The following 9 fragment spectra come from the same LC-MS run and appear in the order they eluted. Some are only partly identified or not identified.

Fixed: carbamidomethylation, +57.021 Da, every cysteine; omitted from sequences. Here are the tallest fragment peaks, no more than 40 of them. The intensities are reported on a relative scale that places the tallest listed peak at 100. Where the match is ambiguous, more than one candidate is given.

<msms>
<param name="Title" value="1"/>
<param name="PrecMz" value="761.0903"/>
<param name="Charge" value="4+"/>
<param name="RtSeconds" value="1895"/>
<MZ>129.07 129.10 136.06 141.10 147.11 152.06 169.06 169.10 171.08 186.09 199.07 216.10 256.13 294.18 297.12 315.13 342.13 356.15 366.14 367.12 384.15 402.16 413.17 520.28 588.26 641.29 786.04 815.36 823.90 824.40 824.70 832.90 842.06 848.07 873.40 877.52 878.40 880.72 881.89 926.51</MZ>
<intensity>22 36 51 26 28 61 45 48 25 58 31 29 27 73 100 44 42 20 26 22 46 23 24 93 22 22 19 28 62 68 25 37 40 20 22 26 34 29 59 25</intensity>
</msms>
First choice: EGQSPASQAGTQHPPAQATAHSQSS[Phospho]PEFK, tentative, 45% / EGQSPASQAGTQHPPAQATAHSQS[Phospho]SPEFK, doubtful, 15% / EGQSPASQAGTQHPPAQAT[Phospho]AHSQSSPEFK, doubtful, 15% / EGQSPASQAGTQHPPAQATAHS[Phospho]QSSPEFK, doubtful, 10%
Assigned peaks (best match): {"147.11": "y1", "294.18": "y2", "520.28": "y4", "881.89": "y16++", "588.26": "y16+++", "824.70": "y23+++", "880.72": "y25+++", "315.13": "b3", "402.16": "b4", "129.10": "y1-H2O", "832.90": "y16-H3PO4++", "169.06": "b2-H2O", "297.12": "b3-H2O", "384.15": "b4-H2O", "129.07": "internal-AG", "141.10": "internal-PA-CO", "169.10": "internal-PA", "186.09": "internal-GQ", "216.10": "internal-QS", "256.13": "internal-SPA"}

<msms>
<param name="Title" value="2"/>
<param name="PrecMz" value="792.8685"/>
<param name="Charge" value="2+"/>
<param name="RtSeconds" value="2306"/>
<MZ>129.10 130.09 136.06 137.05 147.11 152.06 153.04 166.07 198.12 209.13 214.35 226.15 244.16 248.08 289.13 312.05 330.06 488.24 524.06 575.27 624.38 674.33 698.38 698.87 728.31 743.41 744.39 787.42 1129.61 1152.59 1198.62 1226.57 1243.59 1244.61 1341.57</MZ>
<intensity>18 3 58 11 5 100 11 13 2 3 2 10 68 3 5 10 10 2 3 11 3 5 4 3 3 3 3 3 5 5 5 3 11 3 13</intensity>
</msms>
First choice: KCS[Phospho]TQLLVSEDPK, fairly confident, 90% / KCST[Phospho]QLLVSEDPK, doubtful, 10%
Mods: phosphorylation on S3; Intensity explained: 39%
Assigned peaks (best match): {"147.11": "y1", "244.16": "y2", "488.24": "y4", "575.27": "y5", "674.33": "y6", "787.42": "y7", "1129.61": "y10", "289.13": "b2", "1341.57": "b11", "129.10": "y1-H2O", "130.09": "y1-NH3", "226.15": "y2-H2O", "1198.62": "y11-H3PO4", "1243.59": "b11-H3PO4"}

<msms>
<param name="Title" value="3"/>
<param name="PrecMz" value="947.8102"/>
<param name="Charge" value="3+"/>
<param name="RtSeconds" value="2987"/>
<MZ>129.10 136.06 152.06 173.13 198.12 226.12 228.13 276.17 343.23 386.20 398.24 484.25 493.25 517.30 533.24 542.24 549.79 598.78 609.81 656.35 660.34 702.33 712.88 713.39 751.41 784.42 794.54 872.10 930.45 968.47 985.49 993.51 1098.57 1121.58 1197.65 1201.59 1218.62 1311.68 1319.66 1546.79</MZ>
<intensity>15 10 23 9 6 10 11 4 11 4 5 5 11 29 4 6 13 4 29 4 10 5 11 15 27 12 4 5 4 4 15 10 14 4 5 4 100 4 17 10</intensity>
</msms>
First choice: S[Phospho]ISKDSLASNIVNLTPQNQPHPTATK, tentative, 55% / SIS[Phospho]KDSLASNIVNLTPQNQPHPTATK, doubtful, 25% / SISKDS[Phospho]LASNIVNLTPQNQPHPTATK, doubtful, 15%
Assigned peaks (best match): {"517.30": "y5", "751.41": "y7", "993.51": "y9", "1121.58": "y10", "1218.62": "y11", "609.81": "y11++", "1319.66": "y12", "660.34": "y12++", "1546.79": "y14", "542.24": "b10++", "598.78": "b11++", "129.10": "y1-H2O", "1201.59": "y11-NH3", "398.24": "b4-H3PO4", "713.39": "b7-H3PO4", "784.42": "b8-H3PO4", "985.49": "b10-H3PO4", "493.25": "b10-H3PO4++", "533.24": "b10-H2O++", "1098.57": "b11-H3PO4", "549.79": "b11-H3PO4++", "1197.65": "b12-H3PO4", "1311.68": "b13-H3PO4", "656.35": "b13-H3PO4++", "712.88": "b14-H3PO4++", "198.12": "internal-PQ-CO", "226.12": "internal-PQ", "228.13": "internal-NI", "386.20": "internal-LASN", "702.33": "internal-PQNQPH"}

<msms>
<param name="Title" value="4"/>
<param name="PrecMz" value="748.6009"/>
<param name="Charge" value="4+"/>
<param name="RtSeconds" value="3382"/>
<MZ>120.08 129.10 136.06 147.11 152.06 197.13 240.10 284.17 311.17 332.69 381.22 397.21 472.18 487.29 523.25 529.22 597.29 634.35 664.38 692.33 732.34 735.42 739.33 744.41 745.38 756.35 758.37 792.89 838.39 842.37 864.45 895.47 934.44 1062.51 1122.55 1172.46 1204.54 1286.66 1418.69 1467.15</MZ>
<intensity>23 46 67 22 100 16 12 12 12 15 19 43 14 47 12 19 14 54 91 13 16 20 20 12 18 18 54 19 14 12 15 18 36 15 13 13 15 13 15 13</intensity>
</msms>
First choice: QLPALDGSLMGPES[Phospho]PPAQEEEAPVSPHK, fairly confident, 90%
Mods: phosphorylation on S14; Intensity explained: 42%
Assigned peaks: {"147.11": "y1", "284.17": "y2", "381.22": "y3", "664.38": "y6", "332.69": "y6++", "735.42": "y7", "864.45": "y8", "1122.55": "y10", "1418.69": "y13", "758.37": "y14++", "129.10": "y1-H2O", "792.89": "y15-H3PO4++", "934.44": "y18-H3PO4++", "397.21": "internal-PALD", "523.25": "internal-PPAQE"}

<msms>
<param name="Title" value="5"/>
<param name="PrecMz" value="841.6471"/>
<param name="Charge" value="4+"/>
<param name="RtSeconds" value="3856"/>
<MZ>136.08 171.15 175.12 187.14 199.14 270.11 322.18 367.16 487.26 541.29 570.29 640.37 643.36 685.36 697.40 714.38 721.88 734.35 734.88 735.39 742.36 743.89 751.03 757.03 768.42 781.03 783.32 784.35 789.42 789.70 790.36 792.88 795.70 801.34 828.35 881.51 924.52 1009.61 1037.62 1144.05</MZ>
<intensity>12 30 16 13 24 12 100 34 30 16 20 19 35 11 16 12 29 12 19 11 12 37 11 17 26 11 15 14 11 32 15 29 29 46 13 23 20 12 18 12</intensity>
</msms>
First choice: none found

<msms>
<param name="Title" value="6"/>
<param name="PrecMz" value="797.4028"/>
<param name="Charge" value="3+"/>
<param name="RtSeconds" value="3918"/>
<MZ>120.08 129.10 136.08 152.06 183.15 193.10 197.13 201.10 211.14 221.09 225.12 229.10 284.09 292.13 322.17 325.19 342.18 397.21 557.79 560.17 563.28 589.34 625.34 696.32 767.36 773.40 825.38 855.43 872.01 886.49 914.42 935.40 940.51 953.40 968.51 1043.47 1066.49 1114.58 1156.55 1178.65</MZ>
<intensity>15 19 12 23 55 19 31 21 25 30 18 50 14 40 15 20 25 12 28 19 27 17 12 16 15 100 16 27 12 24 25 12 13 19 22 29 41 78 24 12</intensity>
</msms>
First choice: LSRQS[Phospho]ATEIPLPMLPLADTEK, tentative, 45% / LS[Phospho]RQSATEIPLPMLPLADTEK, tentative, 40%
Assigned peaks (best match): {"773.40": "y7", "886.49": "y8", "1114.58": "y10", "557.79": "y10++", "953.40": "b8", "1066.49": "b9", "129.10": "y1-H2O", "625.34": "b6-H3PO4", "855.43": "b8-H3PO4", "935.40": "b8-H2O", "968.51": "b9-H3PO4", "1178.65": "b11-H3PO4", "342.18": "internal-LPM", "397.21": "internal-PLAD"}
Looks chimeric with: GYAFIEFASFEDAK (2+, m/z 797.87): b2 221.09, b3 292.13, y6 696.32, y7 767.36, y8 914.42, y9 1043.47, y10 1156.55

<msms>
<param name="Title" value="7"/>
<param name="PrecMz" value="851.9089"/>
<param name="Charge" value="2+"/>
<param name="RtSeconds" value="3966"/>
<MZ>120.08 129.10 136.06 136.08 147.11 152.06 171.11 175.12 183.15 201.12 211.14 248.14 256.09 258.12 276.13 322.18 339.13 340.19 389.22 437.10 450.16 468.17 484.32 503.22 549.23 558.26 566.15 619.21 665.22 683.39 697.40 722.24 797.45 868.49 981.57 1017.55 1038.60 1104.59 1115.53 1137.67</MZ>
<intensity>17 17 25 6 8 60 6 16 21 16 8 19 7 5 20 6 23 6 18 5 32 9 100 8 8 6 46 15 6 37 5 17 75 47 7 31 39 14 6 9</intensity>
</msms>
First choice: [Gln->pyro-Glu]-QT[Phospho]SGEVGLAPTDPVLR, tentative, 50% / [Gln->pyro-Glu]-QTS[Phospho]GEVGLAPTDPVLR, tentative, 45%
Assigned peaks (best match): {"175.12": "y1", "484.32": "y4", "797.45": "y7", "868.49": "y8", "981.57": "y9", "1038.60": "y10", "1137.67": "y11", "437.10": "b4", "566.15": "b5", "665.22": "b6", "722.24": "b7", "339.13": "b4-H3PO4", "468.17": "b5-H3PO4", "171.11": "internal-GL"}

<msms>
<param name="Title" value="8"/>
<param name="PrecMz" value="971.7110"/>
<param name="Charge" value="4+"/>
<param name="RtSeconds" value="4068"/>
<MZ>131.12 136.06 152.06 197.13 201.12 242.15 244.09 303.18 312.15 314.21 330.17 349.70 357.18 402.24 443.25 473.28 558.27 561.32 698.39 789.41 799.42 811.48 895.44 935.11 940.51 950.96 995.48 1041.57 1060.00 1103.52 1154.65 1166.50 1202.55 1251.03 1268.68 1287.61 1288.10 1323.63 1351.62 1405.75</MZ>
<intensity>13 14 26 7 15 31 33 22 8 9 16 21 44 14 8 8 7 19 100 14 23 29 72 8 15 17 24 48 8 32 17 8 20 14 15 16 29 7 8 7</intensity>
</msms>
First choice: LQDISELLATGAGLS[Phospho]ESEAEPDGDHNITELPQAVAGR, leaning, 80% / LQDISELLATGAGLSES[Phospho]EAEPDGDHNITELPQAVAGR, doubtful, 15%
Assigned peaks (best match): {"303.18": "y3", "402.24": "y4", "473.28": "y5", "698.39": "y7", "349.70": "y7++", "811.48": "y8", "940.51": "y9", "1041.57": "y10", "1154.65": "y11", "1268.68": "y12", "1405.75": "y13", "789.41": "y15++", "895.44": "y17++", "995.48": "y19++", "1060.00": "y20++", "1103.52": "y21++", "242.15": "b2", "357.18": "b3", "799.42": "b7", "950.96": "y18-H2O++", "1202.55": "y23-H3PO4++", "1287.61": "y25-H3PO4++", "1351.62": "y27-H3PO4++", "201.12": "internal-IS", "244.09": "internal-QD", "312.15": "internal-ISE-H2O", "330.17": "internal-ISE", "443.25": "internal-ISEL", "1288.10": "y25-H3PO4++ M+1"}

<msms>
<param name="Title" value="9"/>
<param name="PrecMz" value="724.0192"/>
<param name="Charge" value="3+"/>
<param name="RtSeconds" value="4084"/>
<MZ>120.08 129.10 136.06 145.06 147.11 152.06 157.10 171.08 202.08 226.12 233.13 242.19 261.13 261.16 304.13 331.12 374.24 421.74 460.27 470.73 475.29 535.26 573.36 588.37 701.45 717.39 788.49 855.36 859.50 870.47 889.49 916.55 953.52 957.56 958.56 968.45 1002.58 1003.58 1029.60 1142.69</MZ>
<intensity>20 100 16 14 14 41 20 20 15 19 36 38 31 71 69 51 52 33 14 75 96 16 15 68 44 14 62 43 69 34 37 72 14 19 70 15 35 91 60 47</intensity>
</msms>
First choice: KLS[Phospho]FTES[Phospho]LTSGASLLTLNK, doubtful, 35% / KLS[Phospho]FT[Phospho]ESLTSGASLLTLNK, doubtful, 35% / KLSFT[Phospho]ES[Phospho]LTSGASLLTLNK, doubtful, 25%
Assigned peaks (best match): {"147.11": "y1", "261.16": "y2", "374.24": "y3", "475.29": "y4", "588.37": "y5", "701.45": "y6", "788.49": "y7", "916.55": "y9", "1003.58": "y10", "242.19": "b2", "129.10": "y1-H2O", "855.36": "b7-H3PO4", "968.45": "b8-H3PO4", "535.26": "b9-H3PO4++", "145.06": "internal-SG", "120.08": "imm(F)"}

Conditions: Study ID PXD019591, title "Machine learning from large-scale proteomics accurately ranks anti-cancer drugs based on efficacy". Sample species: Homo sapiens. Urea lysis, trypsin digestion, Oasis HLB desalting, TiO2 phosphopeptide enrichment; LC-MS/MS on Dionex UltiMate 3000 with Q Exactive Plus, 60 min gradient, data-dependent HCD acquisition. Recorded for this sample: material: cancer cell line. Digestion: trypsin. Acquisition details: instrument Q Exactive Plus, fragmentation HCD.